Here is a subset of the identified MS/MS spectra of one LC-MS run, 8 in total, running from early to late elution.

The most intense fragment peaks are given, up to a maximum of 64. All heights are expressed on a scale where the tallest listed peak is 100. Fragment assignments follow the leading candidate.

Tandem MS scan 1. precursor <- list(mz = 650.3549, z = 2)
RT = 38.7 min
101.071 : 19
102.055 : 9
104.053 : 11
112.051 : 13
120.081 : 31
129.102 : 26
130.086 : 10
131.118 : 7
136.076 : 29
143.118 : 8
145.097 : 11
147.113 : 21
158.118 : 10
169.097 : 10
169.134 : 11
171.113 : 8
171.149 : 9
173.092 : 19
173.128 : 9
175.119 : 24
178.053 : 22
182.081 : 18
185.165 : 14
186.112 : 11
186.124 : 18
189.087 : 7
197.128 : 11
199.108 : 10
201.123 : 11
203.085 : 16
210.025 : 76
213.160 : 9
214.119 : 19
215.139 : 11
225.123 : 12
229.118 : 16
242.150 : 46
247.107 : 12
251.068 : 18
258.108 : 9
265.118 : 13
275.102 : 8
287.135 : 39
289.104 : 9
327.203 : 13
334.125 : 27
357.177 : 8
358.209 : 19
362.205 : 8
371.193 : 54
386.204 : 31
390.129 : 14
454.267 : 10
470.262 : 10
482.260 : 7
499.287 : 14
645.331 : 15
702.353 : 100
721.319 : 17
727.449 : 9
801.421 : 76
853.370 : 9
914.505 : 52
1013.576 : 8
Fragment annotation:
  702.35 y7
  801.42 y8
  914.51 y9
  287.14 b3
  386.20 b4
  175.12 y1
  173.09 b2
  358.21 a4
  101.07 imm(Q)
  214.12 internal-VGG
  645.33 y6
  499.29 b5
  327.20 internal-NVL
  145.10 a2
  102.06 imm(E)
  357.18 internal-EVQ
  1013.58 y10
  482.26 b5-NH3
Call: TANVLVGGGEVQR (99%)
Cleavages seen: 7 of 12

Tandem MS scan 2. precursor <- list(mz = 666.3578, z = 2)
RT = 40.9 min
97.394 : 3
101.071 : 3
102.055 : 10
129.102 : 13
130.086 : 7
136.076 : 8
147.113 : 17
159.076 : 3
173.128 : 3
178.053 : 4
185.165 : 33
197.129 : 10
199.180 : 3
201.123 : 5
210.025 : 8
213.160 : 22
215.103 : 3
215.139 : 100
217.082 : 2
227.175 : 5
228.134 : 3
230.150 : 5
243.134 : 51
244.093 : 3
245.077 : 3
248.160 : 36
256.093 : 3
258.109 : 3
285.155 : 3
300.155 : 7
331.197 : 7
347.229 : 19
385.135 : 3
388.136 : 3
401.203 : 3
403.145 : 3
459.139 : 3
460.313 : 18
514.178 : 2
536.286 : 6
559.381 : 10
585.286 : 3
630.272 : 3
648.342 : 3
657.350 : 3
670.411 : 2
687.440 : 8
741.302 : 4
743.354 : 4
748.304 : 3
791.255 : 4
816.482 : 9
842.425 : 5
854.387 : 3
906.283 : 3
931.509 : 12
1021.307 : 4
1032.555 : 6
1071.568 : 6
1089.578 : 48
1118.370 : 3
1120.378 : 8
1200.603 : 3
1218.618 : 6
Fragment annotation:
  215.14 a2
  243.13 b2
  1089.58 y10
  248.16 y2
  185.17 internal-VL-CO
  213.16 internal-VL
  347.23 y3
  460.31 y4
  147.11 y1
  129.10 y1-H2O
  931.51 y8
  559.38 y5
  102.06 imm(E)
  816.48 y7
  687.44 y6
  300.16 b3
  130.09 y1-NH3
  1032.56 y9
  1218.62 y11
  536.29 y10-H2O++
  1071.57 y10-H2O
  201.12 internal-VT
  230.15 y2-H2O
  101.07 imm(Q)
  228.13 internal-QV
  173.13 internal-VT-CO
  159.08 internal-GT
  657.35 prec-H2O++
  1200.60 y11-H2O
  245.08 internal-DE
  403.15 internal-EGTD
  854.39 b8-H2O
  258.11 internal-EQ
  401.20 b4
  670.41 y6-NH3
  217.08 internal-TD
Call: LEGTDEQVLVTK (99%)
Cleavages seen: 11 of 11

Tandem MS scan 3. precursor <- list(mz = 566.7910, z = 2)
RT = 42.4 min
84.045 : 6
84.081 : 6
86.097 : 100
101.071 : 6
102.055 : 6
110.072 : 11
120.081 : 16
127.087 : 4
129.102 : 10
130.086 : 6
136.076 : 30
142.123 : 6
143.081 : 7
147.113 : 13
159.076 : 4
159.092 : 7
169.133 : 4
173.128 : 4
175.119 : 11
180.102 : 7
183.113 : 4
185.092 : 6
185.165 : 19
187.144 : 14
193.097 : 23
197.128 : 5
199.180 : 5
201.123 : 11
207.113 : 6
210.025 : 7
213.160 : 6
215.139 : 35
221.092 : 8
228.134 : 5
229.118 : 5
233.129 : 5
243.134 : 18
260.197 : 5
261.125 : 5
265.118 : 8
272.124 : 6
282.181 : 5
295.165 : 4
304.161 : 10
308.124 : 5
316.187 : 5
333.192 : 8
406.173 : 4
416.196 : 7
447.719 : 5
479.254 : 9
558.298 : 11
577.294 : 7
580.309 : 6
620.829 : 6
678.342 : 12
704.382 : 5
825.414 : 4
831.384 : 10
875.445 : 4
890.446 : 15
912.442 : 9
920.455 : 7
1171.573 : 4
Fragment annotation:
  86.10 imm(L/I)
  215.14 a2
  243.13 b2
  890.45 y8
  147.11 y1
  129.10 y1-H2O
  130.09 y1-NH3
  84.08 imm(K-NH3)
  84.05 imm(E-H2O)
  102.06 imm(E)
  704.38 y6
  260.20 y2
Call: LEADVETDLK (90%)
Cleavages seen: 4 of 9

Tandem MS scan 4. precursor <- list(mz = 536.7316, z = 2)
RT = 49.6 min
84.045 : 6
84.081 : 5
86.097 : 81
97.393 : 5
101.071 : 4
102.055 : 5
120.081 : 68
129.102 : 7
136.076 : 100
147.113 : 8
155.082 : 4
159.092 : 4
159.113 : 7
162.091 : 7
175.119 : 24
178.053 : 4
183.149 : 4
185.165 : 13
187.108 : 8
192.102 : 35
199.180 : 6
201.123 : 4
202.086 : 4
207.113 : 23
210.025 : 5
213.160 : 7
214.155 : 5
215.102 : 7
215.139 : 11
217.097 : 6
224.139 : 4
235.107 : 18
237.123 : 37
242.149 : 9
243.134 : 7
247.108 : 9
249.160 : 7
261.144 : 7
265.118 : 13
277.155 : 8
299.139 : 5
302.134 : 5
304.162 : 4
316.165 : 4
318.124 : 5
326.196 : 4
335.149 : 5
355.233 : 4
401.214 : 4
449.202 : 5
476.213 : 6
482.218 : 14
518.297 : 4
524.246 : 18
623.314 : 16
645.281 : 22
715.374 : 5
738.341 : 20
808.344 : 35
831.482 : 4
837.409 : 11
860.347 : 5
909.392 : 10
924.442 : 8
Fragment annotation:
  136.08 imm(Y)
  120.08 imm(F)
  237.12 a2
  808.34 y5
  175.12 y1
  645.28 y4
  482.22 y3
  265.12 b2
  909.39 y6
  247.11 b2-H2O
  335.15 y2
  318.12 y2-NH3
Call: YTYYFC(cam)R (99%)
Cleavages seen: 6 of 6

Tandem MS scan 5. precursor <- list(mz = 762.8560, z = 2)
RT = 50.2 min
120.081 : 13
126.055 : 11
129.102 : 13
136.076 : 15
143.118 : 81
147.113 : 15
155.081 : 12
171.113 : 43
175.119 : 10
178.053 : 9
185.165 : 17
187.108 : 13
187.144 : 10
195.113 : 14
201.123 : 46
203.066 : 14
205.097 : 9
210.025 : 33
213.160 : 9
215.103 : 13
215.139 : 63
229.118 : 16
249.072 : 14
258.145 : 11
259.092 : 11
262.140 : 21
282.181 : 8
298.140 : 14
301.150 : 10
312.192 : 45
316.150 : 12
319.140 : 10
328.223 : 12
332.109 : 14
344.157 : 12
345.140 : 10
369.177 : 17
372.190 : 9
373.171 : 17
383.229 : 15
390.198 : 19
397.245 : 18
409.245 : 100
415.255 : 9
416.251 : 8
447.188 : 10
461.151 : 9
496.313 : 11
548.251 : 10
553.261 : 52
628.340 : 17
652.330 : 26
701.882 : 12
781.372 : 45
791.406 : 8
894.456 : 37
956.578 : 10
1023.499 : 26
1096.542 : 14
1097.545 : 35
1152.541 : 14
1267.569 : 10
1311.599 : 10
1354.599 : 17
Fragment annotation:
  143.12 a2
  553.26 y4
  781.37 y6
  171.11 b2
  894.46 y7
  1023.50 y8
  652.33 y5
  262.14 y2
  390.20 y3
  373.17 b4
  1354.60 y11
  136.08 imm(Y)
  147.11 y1
  298.14 internal-LSD-H2O
  1152.54 y9
  332.11 internal-SDE
  129.10 y1-H2O
  316.15 internal-LSD
  258.15 b3
  1267.57 y10
  461.15 internal-SDEE
  372.19 y3-H2O
Call: GLSDEEIEVYQDK (99%)
Cleavages seen: 11 of 12

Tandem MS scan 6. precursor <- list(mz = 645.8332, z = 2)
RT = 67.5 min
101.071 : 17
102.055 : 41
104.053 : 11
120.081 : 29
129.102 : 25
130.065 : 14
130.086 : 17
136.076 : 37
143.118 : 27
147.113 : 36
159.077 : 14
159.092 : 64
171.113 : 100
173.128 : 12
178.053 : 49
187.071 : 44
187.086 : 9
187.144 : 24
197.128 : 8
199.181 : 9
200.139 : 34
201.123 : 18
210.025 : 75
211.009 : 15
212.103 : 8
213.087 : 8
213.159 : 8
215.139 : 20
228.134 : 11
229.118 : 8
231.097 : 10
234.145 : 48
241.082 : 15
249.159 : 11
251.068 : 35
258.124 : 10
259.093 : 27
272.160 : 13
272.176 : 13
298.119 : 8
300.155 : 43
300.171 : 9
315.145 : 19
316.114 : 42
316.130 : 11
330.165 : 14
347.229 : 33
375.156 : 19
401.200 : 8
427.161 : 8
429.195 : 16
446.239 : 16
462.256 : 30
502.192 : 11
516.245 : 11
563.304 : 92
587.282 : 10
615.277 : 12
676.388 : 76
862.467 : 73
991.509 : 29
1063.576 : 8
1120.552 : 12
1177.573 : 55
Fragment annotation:
  171.11 b2
  563.30 y5
  676.39 y6
  862.47 y7
  159.09 imm(W)
  1177.57 y10
  234.15 y2
  187.07 internal-GE
  300.16 b3
  316.11 internal-GEE
  102.06 imm(E)
  147.11 y1
  347.23 y3
  462.26 y4
  991.51 y8
  259.09 internal-EE
  143.12 a2
  129.10 y1-H2O
  187.14 internal-IT-CO
  215.14 internal-IT
  201.12 internal-LS
  130.09 y1-NH3
  429.20 b4
  241.08 internal-EE-H2O
  330.17 internal-ITD
  159.08 internal-GE-CO
  272.18 internal-WI-CO
  272.16 a3
  615.28 b5
  173.13 internal-LS-CO
  1120.55 y9
  502.19 internal-GEEW
  316.13 internal-EW
  516.25 internal-WITD
  587.28 a5
  231.10 internal-EE-CO
  300.17 internal-WI
  401.20 a4
  197.13 internal-IT-H2O
  298.12 internal-EW-H2O
  229.12 internal-DL
Call: IGEEWITDLSK (99%)
Cleavages seen: 10 of 10

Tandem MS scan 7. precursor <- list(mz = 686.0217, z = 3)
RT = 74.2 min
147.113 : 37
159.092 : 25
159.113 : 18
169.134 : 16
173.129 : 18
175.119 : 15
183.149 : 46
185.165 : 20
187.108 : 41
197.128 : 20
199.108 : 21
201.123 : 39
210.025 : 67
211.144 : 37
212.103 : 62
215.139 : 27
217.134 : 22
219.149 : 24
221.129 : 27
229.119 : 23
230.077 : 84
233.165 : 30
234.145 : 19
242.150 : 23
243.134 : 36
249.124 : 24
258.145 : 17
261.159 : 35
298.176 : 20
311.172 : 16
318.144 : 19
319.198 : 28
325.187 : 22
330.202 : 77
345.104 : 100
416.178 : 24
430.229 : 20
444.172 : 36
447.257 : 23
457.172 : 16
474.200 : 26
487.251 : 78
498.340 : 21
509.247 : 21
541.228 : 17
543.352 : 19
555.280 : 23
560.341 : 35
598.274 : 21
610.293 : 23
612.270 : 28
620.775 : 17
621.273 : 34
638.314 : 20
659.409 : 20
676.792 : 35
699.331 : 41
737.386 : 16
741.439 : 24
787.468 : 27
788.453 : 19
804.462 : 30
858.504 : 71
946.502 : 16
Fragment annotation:
  345.10 b3
  230.08 b2
  858.50 y8
  201.12 y2-NH3
  147.11 y1
  444.17 b4
  560.34 y5
  319.20 y3
  787.47 y7
  416.18 a4
  447.26 y4
  555.28 internal-PLSEQ
  659.41 y6
  298.18 internal-PLS
  430.23 y4-NH3
  541.23 b5
Call: NDDVPLSEQTVAQVLQTAK (99%)
Cleavages seen: 11 of 18

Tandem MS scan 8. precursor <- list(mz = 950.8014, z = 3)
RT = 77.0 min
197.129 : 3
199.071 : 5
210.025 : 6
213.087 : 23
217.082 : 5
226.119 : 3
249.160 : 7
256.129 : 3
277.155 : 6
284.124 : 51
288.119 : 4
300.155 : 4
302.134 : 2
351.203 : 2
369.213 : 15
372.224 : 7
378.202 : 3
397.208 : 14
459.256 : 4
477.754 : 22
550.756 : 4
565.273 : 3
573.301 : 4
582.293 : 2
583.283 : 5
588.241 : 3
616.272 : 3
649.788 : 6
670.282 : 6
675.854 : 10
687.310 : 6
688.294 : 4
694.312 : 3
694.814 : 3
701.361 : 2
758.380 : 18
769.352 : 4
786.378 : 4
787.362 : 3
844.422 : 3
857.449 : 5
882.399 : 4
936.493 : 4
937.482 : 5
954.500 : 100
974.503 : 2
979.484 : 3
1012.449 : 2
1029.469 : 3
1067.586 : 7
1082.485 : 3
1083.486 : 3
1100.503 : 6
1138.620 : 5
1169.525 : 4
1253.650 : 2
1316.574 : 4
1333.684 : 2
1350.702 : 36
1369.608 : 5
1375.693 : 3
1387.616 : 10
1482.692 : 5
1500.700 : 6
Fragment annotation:
  954.50 y9
  284.12 internal-PDA
  1350.70 y13
  213.09 internal-PD
  477.75 y9++
  758.38 y7
  397.21 internal-ALPD
  675.85 y13++
  1387.62 b13
  372.22 y3
  1067.59 y10
  249.16 a2
  277.16 b2
  1500.70 b14
  1100.50 b10
  857.45 y8
  937.48 y9-NH3
  199.07 internal-SE-H2O
  1138.62 y11
  1369.61 b13-H2O
  217.08 internal-SE
  1482.69 b14-H2O
  583.28 internal-PVGQNS
  459.26 y4
  288.12 internal-ASE
  573.30 y5
  882.40 b8
  1316.57 b12
  300.16 internal-DAL
  936.49 y9-H2O
  1169.53 b11-H2O
  197.13 internal-PV
  1083.49 b10-NH3
  1029.47 b9
  226.12 internal-PQ
  378.20 b3
  1082.49 b10-H2O
  701.36 y6
  1253.65 y12
  1333.68 y13-NH3
  582.29 b5
  1012.45 b9-NH3
Call: YLTGFGNEFASEALPDALPVGQNSPQK (99%)
Cleavages seen: 19 of 26

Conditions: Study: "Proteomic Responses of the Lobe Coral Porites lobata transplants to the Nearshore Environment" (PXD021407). Sample origin: Porites lobata. Experimental condition: material: coral fragment; extract: host S9 post-mitochondrial protein fraction, tryptic digest. The peptides result from digestion with trypsin. Setup: Q Exactive, HCD.